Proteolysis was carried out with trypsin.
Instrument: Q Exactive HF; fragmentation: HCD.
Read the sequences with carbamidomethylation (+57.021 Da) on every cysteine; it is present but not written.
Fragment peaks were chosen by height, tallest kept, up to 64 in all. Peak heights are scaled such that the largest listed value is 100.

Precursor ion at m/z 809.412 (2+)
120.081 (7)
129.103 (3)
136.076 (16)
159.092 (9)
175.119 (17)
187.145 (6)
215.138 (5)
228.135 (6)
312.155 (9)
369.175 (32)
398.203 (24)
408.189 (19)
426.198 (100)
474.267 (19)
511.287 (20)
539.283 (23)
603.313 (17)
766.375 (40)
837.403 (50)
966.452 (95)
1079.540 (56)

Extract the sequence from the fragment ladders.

The precursor ion (m/z 809.412, charge 2+) has a neutral mass of 1616.809 Da.

In the y series, reading runs from the C-terminus and begins at water plus a proton (19.018):
y1 175.119: +156.101 = R
y? 474.267: +299.148 = a gap that could be L/I + W
y? 603.313: +129.046 = E
y? 766.375: +163.062 = Y
y? 837.403: +71.028 = A
y? 966.452: +129.049 = E
y? 1079.540: +113.088 = L/I
Gap from the last y ion to MH+: 538.28 = a stretch of undetermined residues

b ladder, starting at 1.007 for a proton, read from the N-terminus:
b? 312.155: +311.148 = a stretch of undetermined residues
b? 369.175: +57.020 = G
b? 426.198: +57.023 = G
b? 539.283: +113.085 = L/I

Sequence with mass gaps: <311.148>GGLLEAYE<299.148>R. Each L may be isoleucine.

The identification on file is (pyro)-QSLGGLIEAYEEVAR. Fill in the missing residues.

311.148 = (pyro)-QSL (calculated 311.148)
299.148 = EVA (calculated 299.148)
Peptide mass: 1616.805 Da (calculated).

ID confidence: 99%
Fragment matches: 136.076: Imm-Y | 175.119: y1 | 228.135: LGG internal | 312.155: b3 | 369.175: b4 | 398.203: a5 | 408.189: b5-H2O | 426.198: b5 | 474.267: y4 | 511.287: a6 | 539.283: b6 | 603.313: y5 | 766.375: y6 | 837.403: y7 | 966.452: y8 | 1079.540: y9